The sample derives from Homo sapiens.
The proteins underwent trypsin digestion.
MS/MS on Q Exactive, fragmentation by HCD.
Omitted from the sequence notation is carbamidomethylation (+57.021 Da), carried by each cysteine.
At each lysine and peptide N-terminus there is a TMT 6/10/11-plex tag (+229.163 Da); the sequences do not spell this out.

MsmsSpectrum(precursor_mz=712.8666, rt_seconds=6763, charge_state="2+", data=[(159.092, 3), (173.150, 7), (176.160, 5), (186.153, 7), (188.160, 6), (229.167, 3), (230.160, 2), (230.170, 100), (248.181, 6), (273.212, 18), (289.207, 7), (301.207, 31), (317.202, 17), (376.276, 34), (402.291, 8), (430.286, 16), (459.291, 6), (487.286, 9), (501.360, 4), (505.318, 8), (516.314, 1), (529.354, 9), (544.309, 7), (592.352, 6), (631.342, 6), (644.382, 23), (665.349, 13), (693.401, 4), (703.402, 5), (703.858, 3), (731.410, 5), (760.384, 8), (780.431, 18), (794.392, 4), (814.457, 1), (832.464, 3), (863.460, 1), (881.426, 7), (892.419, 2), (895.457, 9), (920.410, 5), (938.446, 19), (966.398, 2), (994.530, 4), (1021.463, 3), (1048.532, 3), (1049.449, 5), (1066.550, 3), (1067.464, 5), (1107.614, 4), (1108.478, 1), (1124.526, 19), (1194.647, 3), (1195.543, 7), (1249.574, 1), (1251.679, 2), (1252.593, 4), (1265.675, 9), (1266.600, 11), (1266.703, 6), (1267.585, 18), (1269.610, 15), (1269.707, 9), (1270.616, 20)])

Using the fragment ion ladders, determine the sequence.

Given a precursor m/z of 712.8666 and a charge of 2+, the neutral mass equals 1423.719 Da.

y series from the C-terminal end, starting value H2O + H+ (19.018):
y1 376.276: +357.258 = K(+229.16)
y2 505.318: +129.042 = E
y3 665.349: +160.031 = C(+57.02)
y4 794.392: +129.043 = E
y5 881.426: +87.034 = S
y6 938.446: +57.020 = G
y7 1124.526: +186.080 = W
Intact peptide (MH+) less the final y ion: 300.20 = A with the terminal +229.16

b ions: N-terminus first, starting mass one proton (1.007):
b1 301.207: +300.200 = A with the terminal +229.16
b2 487.286: +186.079 = W
b3 544.309: +57.023 = G
b4 631.342: +87.033 = S
b5 760.384: +129.042 = E
b6 920.410: +160.026 = C(+57.02)
b7 1049.449: +129.039 = E
End of the b ladder to MH+ - H2O: 357.27 = K(+229.16)

Answer: the peptide is AWGSECEK, with calculated mass 1423.717 Da.

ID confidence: 99%
Fragment assignments: intact tag at 230.170, y(1) at 376.276, b(1) at 301.207, y(7) at 1124.526, y(6) at 938.446, a(1) at 273.212, y(3) at 665.349, b(2) at 487.286, y(2) at 505.318, b(5) at 760.384, y(5) at 881.426, b(3) at 544.309, a(2) at 459.291, b(4) at 631.342, b(7) at 1049.449, b(6) at 920.410, y(4) at 794.392, parent-H2O^2 at 703.858, W immonium at 159.092, a(7) at 1021.463, a(6) at 892.419, a(3) at 516.314